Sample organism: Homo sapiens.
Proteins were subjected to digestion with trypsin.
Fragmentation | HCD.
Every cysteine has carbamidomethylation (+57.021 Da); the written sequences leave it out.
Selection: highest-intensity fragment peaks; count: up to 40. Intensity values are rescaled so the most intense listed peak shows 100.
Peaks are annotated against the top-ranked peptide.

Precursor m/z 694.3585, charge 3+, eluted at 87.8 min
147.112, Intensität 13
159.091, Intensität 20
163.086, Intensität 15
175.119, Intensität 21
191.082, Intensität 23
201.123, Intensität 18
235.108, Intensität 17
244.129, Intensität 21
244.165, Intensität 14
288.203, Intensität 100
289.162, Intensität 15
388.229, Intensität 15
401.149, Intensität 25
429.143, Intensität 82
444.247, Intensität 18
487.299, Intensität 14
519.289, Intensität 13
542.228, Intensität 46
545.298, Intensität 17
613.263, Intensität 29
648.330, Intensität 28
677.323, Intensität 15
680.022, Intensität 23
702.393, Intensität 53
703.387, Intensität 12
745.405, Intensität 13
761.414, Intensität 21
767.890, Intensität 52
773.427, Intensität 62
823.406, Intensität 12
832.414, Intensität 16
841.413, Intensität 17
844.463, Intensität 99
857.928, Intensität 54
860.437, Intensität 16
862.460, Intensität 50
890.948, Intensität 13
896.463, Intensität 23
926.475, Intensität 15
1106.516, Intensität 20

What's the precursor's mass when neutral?
That works out to 2080.054 Da: (m/z − 1.00728) × 3.

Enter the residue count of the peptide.
It has 17 residues.

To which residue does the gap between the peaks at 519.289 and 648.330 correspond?
The peaks are 129.041 apart, matching glutamate (E) with residue mass 129.043.

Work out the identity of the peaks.
147.112 = y1 | 163.086 = a1 | 191.082 = b1 | 519.289 = y4 | 648.330 = y5 | 761.414 = y6 | 767.890 = y13^2 | 823.406 = y14-H2O^2 | 832.414 = y14^2 | 896.463 = y15^2 | 1106.516 = b9

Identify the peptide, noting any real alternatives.
(+43.01)-FVKEPAFEDITLESERK (prob. 0.99)

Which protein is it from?
Pre-mRNA-processing factor 40 homolog A (PRPF40A, O75400), residues 774 to 790.

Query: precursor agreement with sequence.
Calculated m/z: 694.3565; error: +2.9 ppm.